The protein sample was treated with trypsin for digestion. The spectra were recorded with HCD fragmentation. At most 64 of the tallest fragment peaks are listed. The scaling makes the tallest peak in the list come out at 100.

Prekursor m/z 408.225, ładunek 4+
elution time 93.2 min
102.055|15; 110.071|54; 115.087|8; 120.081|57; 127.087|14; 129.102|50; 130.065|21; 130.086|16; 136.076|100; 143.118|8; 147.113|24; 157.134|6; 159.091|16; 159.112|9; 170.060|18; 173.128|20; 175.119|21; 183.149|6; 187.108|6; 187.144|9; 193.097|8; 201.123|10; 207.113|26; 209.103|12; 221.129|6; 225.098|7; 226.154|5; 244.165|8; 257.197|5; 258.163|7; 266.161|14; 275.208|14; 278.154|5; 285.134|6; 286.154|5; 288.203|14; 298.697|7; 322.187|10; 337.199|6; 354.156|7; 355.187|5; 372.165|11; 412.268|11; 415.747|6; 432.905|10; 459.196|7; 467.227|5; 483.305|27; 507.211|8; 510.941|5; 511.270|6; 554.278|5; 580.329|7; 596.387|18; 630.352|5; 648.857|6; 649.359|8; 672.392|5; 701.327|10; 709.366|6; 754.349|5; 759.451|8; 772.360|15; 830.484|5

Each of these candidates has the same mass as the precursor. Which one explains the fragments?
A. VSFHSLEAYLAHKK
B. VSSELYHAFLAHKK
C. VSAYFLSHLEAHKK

The answer is A, VSFHSLEAYLAHKK.

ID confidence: high
Assignments:
102.06 → immonium E
110.07 → immonium H
120.08 → immonium F
129.10 → y1-18
130.09 → y1-17
136.08 → immonium Y
147.11 → y1
159.11 → a2
173.13 → internal-SL-28
187.11 → b2
201.12 → internal-SL
209.10 → internal-AH
225.10 → internal-HS
257.20 → y2-18
266.16 → internal-HK
275.21 → y2
285.13 → internal-FH
298.70 → y5^2
322.19 → internal-LAH
337.20 → internal-AHK
354.16 → internal-SFH-18
372.17 → internal-SFH
412.27 → y3
415.75 → y7^2
432.91 → y11^3
459.20 → internal-SFHS
467.23 → internal-HSLE
483.31 → y4
510.94 → y13^3
580.33 → y10^2
596.39 → y5
648.86 → y11^2
649.36 → y11^2 isotope
759.45 → y6
830.48 → y7